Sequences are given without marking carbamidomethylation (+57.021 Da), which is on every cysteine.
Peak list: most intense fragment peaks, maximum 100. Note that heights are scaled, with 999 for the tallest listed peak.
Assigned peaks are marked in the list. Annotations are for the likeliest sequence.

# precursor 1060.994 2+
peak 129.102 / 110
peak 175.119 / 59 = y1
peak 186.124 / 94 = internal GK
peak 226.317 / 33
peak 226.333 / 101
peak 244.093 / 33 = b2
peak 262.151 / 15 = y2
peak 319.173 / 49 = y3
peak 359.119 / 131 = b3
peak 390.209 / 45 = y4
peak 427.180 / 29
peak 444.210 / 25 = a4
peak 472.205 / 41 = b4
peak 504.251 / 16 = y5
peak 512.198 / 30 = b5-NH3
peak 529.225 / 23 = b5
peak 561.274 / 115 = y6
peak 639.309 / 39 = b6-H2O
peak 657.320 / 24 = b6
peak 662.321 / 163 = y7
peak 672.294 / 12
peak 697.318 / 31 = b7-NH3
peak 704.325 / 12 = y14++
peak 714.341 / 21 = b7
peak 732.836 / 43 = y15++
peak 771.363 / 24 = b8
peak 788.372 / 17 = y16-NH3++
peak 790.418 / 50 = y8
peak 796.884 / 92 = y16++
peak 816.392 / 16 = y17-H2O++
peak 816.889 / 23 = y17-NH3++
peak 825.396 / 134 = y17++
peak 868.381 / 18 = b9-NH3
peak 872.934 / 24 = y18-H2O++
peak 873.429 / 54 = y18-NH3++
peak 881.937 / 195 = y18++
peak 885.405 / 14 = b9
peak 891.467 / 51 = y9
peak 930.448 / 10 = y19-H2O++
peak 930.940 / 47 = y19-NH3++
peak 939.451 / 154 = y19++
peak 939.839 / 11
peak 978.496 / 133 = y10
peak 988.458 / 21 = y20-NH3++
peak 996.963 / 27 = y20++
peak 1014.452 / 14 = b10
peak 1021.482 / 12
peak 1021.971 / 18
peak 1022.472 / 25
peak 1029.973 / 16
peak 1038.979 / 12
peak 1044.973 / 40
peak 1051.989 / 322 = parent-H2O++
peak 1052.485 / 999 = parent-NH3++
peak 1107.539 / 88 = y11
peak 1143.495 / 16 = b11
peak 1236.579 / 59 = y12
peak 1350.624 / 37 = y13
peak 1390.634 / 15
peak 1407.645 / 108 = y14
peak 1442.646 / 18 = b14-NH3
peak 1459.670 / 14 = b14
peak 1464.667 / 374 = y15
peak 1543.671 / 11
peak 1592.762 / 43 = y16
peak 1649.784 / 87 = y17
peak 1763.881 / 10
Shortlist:
1. QDDLGKGGNEESTKTGNAGSR 0.99
Mods: none | Chemical formula: C82H137N29O37 | Protein: Superoxide dismutase [Cu-Zn] (Sod1, P07632) | Residues: 124-144 | Species: Rattus norvegicus

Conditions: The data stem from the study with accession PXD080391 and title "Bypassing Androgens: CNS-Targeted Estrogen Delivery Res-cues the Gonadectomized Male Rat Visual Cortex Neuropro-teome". In terms of species, the sample is from Rattus norvegicus. Recorded for this sample: strain: Brown Norway; material: visual cortex; treatment: orchiectomy. Enzymatic digestion was performed using trypsin. Which instrument? Orbitrap Exploris 480.